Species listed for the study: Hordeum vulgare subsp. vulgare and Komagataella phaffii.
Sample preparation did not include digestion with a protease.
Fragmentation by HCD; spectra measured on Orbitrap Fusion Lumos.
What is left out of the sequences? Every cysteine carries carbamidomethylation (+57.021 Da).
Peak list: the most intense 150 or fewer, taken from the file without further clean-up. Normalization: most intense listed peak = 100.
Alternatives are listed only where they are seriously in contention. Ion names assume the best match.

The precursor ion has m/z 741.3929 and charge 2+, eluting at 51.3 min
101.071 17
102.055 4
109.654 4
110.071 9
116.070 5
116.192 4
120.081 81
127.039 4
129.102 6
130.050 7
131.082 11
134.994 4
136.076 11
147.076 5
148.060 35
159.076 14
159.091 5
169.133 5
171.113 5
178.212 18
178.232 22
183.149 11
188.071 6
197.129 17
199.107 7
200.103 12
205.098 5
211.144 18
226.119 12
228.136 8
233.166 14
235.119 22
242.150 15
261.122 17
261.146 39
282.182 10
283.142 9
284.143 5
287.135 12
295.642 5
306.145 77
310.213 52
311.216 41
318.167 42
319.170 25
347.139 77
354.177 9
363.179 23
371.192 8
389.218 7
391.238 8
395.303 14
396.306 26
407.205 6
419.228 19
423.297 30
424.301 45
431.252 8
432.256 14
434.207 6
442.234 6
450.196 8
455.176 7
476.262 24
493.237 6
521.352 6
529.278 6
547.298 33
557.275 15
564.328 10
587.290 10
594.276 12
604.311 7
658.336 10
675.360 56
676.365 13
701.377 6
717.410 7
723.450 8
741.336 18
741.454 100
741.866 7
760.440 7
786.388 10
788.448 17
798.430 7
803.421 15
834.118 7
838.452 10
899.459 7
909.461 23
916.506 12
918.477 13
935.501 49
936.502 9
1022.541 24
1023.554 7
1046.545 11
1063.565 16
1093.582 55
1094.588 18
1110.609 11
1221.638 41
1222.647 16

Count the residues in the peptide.
13 residues.

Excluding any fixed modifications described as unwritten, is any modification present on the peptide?
Nope.

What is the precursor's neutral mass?
1480.771 Da, from (m/z − 1.00728) × 2.

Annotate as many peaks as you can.
| m/z | ion |
|---|---|
| 101.07 | immonium Q |
| 102.06 | immonium E |
| 110.07 | immonium H |
| 120.08 | immonium F |
| 130.05 | y1-H2O+ |
| 131.08 | a2+ |
| 148.06 | y1+ |
| 159.08 | b2+ |
| 261.15 | y2+ |
| 306.15 | b3+ |
| 363.18 | int(QPH) |
| 371.19 | y3-H2O+ |
| 389.22 | int(FLQ) |
| 391.24 | a4+ |
| 419.23 | b4+ |
| 442.23 | y4-H2O+ |
| 476.26 | int(LQPH) |
| 529.28 | b5-H2O+ |
| 547.30 | b5+ |
| 675.36 | int(PHQIAQ) |
| 676.37 | int(PHQIAQ) isotope |
| 701.38 | y6+ |
| 838.45 | y7+ |
| 909.46 | b8+ |
| 918.48 | y8-NH3+ |
| 935.50 | y8+ |
| 936.50 | y8+ isotope |
| 1022.54 | b9+ |
| 1023.55 | b9+ isotope |
| 1046.55 | y9-NH3+ |
| 1063.57 | y9+ |
| 1093.58 | b10+ |
| 1094.59 | b10+ isotope |
| 1221.64 | b11+ |
| 1222.65 | b11+ isotope |

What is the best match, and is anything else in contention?
SAFLQPHQIAQLE
Probability correct: 99%

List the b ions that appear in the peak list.
b2, b3, b4, b5, b8, b9, b10 and b11.

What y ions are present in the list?
y1, y2, y6, y7, y8 and y9.